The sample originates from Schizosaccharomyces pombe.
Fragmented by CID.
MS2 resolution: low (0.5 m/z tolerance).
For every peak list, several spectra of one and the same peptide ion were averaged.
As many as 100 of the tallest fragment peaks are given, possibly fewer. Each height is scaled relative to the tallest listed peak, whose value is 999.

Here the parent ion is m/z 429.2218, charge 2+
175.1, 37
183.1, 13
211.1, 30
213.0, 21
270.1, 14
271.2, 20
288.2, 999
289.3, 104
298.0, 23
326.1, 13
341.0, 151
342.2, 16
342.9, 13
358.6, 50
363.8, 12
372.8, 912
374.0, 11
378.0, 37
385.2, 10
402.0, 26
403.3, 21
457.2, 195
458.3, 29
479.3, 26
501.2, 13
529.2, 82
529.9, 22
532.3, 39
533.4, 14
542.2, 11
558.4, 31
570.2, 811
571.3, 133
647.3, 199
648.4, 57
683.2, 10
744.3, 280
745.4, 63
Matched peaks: 175.1 is y1, 211.1 is b2, 288.2 is y2, 372.8 is y6^2, 403.3 is y3, 532.3 is y4, 533.4 is y4+i, 570.2 is b5, 571.3 is b5+i, 647.3 is y5, 648.4 is y5+i, 744.3 is y6, 745.4 is y6+i
Proposed peptides:
1. IPDEDIR (very high)
Modifications: none; Elemental formula: C36H60N10O14; Bonds covered: 6 of 6; Organism: Schizosaccharomyces pombe